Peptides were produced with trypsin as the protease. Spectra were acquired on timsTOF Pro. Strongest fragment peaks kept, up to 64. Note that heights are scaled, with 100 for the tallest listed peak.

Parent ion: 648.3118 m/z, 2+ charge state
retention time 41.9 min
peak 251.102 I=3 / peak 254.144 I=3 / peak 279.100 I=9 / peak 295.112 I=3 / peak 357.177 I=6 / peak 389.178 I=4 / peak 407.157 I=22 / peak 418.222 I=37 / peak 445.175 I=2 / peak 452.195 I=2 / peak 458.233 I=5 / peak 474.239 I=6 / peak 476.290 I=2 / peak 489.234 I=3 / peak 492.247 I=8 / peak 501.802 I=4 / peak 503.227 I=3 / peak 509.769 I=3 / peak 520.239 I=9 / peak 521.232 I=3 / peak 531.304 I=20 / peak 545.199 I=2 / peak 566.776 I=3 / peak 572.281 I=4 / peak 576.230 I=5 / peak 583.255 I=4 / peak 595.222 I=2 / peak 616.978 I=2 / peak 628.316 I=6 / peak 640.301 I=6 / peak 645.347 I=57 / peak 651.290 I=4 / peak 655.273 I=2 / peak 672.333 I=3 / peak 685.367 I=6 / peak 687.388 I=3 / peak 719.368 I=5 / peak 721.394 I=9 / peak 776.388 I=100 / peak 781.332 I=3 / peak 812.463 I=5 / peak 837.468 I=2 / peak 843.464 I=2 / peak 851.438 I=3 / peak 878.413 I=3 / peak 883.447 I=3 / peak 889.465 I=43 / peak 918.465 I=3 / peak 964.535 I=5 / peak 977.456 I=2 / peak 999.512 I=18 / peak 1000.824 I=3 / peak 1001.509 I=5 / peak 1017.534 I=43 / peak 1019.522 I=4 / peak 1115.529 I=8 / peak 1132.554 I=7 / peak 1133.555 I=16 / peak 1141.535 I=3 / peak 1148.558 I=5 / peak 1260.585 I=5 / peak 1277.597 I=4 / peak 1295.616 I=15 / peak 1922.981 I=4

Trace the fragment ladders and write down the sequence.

Neutral precursor mass: 1294.609 Da, from m/z 648.3118 at charge 2+.

The y ions, taken from the C-terminus, build up from water plus a proton (19.018):
y(n) 418.222: +399.204 = residues not identified by this step
y(n) 531.304: +113.082 = L/I
y(n) 645.347: +114.043 = N
y(n) 776.388: +131.041 = M
y(n) 889.465: +113.077 = L/I
y(n) 1017.534: +128.069 = Q
y(n) 1132.554: +115.020 = D
Last y -> MH+ (whole peptide): 163.06 = Y

b ladder from the N-terminus, baseline proton = 1.007:
b2 279.100: +278.093 = possibly D + Y, or F + M, or M + M(+15.99)
b3 407.157: +128.057 = Q
b4 520.239: +113.082 = L/I
b5 651.290: +131.051 = M
b7 878.413: +227.123 = possibly A + R, or L/I + N, or Q + V
From the last b ion up to MH+ less water: 399.19 = residues not identified by this step

So far the sequence reads YDQLMNL<gap 399.204>, with masses in place of the unread parts. Any L could be I.

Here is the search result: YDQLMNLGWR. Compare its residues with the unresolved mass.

399.204: GWR, 399.202 by calculation
Its calculated mass is 1294.613 Da, and the precursor gives 1294.609.

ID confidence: 99%
Explained peaks: 251.10 (a2), 279.10 (b2), 357.18 (int DQL), 407.16 (b3), 418.22 (y3), 492.25 (a4), 520.24 (b4), 531.30 (y4), 566.78 (y9++), 628.32 (y5-NH3), 645.35 (y5), 651.29 (b5), 776.39 (y6), 878.41 (b7), 889.47 (y7), 1017.53 (y8), 1115.53 (y9-NH3), 1132.55 (y9), 1295.62 (parent)